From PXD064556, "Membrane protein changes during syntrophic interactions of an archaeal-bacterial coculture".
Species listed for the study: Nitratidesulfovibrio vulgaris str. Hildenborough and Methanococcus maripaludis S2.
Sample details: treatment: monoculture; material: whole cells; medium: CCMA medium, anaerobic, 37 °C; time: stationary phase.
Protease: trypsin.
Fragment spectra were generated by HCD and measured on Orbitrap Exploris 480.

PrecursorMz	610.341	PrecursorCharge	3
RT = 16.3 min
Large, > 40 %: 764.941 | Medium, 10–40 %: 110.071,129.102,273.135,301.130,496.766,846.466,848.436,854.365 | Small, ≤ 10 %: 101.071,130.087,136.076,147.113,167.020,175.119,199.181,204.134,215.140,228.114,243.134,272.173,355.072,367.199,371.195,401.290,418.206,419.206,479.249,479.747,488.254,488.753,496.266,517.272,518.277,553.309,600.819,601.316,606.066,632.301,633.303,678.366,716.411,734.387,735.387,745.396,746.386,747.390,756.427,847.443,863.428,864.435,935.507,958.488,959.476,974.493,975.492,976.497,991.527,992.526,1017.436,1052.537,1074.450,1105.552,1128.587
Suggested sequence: HYPVQLRPQGHDIIR
Confidence: 90%
Lower-ranked matches: none
Mods: none
Elemental formula: C82H129N27O21
Monoisotopic mass: 1827.9856 Da
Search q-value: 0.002
Source protein: Valine--tRNA ligase (valS, Q6LZP0)
Observed mass: 1828.001 Da
Fragment annotation: 101.07 -> immonium Q, 110.07 -> immonium H, 136.08 -> immonium Y, 175.12 -> y1, 273.14 -> a2, 301.13 -> b2, 401.29 -> y3, 488.25 -> int YPVQ, 716.41 -> y12^2+, 756.43 -> y13-NH3^2+, 764.94 -> y13^2+, 846.47 -> y14^2+, 935.51 -> y8
Probable second peptide in the scan: LEQTIDVRNE (2+, m/z 608.81): 243.13 -> b2, 371.20 -> b3, 418.21 -> y3, 517.27 -> y4, 632.30 -> y5, 974.49 -> y8